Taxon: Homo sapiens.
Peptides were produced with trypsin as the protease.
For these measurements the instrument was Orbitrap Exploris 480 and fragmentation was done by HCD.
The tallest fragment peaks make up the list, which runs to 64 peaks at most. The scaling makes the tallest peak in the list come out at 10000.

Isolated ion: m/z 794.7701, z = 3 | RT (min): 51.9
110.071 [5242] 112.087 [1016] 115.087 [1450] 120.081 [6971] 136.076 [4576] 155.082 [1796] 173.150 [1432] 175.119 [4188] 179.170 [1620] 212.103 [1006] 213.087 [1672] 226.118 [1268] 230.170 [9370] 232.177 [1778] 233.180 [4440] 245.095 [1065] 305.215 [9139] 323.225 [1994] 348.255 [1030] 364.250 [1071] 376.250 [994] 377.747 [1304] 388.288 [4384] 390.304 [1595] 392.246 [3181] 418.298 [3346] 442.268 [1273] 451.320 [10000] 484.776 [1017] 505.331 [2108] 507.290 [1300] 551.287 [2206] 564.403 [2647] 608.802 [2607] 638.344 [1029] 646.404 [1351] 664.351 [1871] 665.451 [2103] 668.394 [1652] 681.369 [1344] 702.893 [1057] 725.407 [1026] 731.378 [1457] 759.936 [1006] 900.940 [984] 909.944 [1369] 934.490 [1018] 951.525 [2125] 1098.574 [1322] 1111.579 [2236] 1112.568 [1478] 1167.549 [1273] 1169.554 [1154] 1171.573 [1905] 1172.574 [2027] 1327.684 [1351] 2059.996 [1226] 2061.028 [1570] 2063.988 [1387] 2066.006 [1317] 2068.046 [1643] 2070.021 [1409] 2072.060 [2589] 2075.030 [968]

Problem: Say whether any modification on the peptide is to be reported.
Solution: Yes, it has a TMTpro tag on the N-terminus and a TMTpro tag on K15.

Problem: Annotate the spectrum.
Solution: 112.087 (Imm-R-NH3), 120.081 (Imm-F), 136.076 (Imm-Y), 305.215 (whole tag), 364.250 (a1), 392.246 (b1), 451.320 (y1), 484.776 (b6++), 505.331 (b2), 564.403 (y2), 664.351 (b9++), 665.451 (y3), 668.394 (b3), 725.407 (b4), 900.940 (b13-H2O++), 909.944 (b13++), 951.525 (b6-NH3), 1327.684 (b9)

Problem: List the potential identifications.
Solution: (tmtpro)-SIYGSRFPDENFTLK(tmtpro)
Match probability: 0.99